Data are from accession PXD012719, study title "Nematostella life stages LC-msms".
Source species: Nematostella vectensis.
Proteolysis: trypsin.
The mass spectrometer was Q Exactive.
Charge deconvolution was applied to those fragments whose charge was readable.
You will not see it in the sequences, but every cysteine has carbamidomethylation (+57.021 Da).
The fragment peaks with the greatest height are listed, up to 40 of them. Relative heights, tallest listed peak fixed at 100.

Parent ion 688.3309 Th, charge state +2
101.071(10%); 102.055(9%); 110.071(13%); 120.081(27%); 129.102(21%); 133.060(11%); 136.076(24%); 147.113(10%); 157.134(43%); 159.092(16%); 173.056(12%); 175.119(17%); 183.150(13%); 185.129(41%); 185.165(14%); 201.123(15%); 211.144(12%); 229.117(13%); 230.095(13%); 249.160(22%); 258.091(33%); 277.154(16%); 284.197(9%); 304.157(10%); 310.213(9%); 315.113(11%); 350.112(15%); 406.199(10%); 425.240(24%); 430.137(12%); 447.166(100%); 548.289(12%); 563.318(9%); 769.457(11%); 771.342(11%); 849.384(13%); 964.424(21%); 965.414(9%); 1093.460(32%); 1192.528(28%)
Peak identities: 133.060 is y1 | 350.112 is y3 | 447.166 is y4 | 277.154 is b2 | 406.199 is b3 | 173.056 is y2-NH3 | 430.137 is y4-NH3 | 249.160 is a2 | 310.213 is internal-PIV | 315.113 is internal-PCG | 425.240 is internal-PIVD | 102.055 is immonium E | 136.076 is immonium Y
Possible identities:
#1 YIEPIVDVPCGN (0.85)
Modified residues: only the fixed ones; Calculated monoisotopic mass: 1374.6490 Da; Intensity explained: 37%; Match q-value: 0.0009; Protein: Tr-type G domain-containing protein (NEMVEDRAFT_v1g162182, A7RSB9); Position in protein: 429-440; Organism: Nematostella vectensis; Precursor neutral mass: 1374.647 Da; Peptide ends: one end was not made by the enzyme; Order taken from the database: Y1-I2, P4-V8, C10-G11